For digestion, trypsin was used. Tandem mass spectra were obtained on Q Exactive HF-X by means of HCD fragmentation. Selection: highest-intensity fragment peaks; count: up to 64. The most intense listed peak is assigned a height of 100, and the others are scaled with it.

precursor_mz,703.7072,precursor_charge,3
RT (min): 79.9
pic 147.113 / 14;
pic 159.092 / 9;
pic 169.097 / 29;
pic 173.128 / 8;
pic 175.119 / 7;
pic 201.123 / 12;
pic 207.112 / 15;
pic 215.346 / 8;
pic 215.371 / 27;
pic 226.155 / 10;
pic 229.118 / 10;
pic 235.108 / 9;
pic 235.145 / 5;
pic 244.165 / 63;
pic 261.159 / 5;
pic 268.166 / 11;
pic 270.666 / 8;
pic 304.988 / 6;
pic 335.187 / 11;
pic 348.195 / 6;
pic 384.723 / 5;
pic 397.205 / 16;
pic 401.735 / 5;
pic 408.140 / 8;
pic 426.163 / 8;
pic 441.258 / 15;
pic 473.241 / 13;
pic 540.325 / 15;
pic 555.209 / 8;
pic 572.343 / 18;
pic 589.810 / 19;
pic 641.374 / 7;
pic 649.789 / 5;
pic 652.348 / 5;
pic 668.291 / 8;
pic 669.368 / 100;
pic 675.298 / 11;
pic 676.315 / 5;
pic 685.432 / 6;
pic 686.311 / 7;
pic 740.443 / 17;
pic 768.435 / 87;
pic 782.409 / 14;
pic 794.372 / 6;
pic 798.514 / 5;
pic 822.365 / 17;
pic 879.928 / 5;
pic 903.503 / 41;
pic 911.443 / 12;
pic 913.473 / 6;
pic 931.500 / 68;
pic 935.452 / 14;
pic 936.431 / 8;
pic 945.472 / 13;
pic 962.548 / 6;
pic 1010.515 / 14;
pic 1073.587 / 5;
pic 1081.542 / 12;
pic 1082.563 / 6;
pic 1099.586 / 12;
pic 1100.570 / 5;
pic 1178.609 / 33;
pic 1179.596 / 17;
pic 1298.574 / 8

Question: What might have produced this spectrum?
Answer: RGNIVQ(deam)VYPAVEYDFIPK
P(correct): 0.99

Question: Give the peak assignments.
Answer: y1 (147.113), int. PA (169.097), int. VQ(deam)-CO (201.123), y2-H2O (226.155), int. VQ(deam) (229.118), y2 (244.165), int. FI (261.159), int. PAV (268.166), b5++ (270.666), b6++ (335.187), b7++ (384.723), int. PAVE (397.205), int. EYD (408.140), int. YDF (426.163), b4 (441.258), int. DFIP (473.241), b5 (540.325), int. EYDF (555.209), y10++ (589.810), a6 (641.374), b6-NH3 (652.348), b6 (669.368), int. PAVEYD (675.298), a7 (740.443), b7 (768.435), y6 (782.409), a8 (903.503), y7 (911.443), b8 (931.500), y8 (1010.515), y9 (1081.542), b10-NH3 (1082.563), b10 (1099.586), y10 (1178.609)

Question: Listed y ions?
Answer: y1, y2, y6, y7, y8, y9 and y10.

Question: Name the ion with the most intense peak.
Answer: m/z 669.368 is b6: the first 6 residues (RGNIVQ), charge 1+.

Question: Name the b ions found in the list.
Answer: b4, b5, b6, b7, b8 and b10.